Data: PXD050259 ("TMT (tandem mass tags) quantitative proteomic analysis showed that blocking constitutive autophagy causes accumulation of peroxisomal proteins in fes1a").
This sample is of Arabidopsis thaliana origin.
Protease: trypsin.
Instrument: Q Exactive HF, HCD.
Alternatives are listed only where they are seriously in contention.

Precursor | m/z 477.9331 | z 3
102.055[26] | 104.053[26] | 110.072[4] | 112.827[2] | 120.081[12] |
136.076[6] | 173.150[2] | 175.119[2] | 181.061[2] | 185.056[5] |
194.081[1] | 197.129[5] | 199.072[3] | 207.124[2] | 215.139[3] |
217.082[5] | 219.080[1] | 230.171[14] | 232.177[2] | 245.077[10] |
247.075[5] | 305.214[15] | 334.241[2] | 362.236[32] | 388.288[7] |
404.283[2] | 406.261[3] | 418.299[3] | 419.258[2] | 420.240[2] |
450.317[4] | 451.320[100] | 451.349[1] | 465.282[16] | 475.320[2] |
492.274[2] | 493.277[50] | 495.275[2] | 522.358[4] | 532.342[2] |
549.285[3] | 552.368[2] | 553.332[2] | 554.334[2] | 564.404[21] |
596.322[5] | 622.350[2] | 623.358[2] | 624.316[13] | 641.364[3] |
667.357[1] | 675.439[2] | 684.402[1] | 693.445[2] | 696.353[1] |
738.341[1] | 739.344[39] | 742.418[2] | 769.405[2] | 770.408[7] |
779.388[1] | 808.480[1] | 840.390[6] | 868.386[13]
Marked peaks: [(102.055, "E immonium"), (104.053, "M immonium"), (217.082, "internal DE-CO"), (219.080, "internal MD-CO"), (245.077, "internal DE"), (247.075, "internal MD"), (305.214, "cleaved tag"), (334.241, "a1"), (362.236, "b1"), (451.320, "y1"), (465.282, "a2"), (493.277, "b2"), (564.404, "y2"), (596.322, "a3"), (624.316, "b3"), (675.439, "y3-H2O"), (693.445, "y3"), (739.344, "b4"), (808.480, "y4"), (840.390, "a5"), (868.386, "b5")]
Rank 1: (tmtpro)-GMMDELK(tmtpro), firm
Mods: a TMTpro tag on the N-terminus and a TMTpro tag on K7
Elemental formula: C49[13C]14H108N10[15N]4O18S2
Calculated mass: 1430.7759 Da
Intensity explained: 75%
Cleavages seen: 6 of 6
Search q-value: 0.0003
Precursor neutral mass: 1430.777 Da
Order not shown by the fragments: none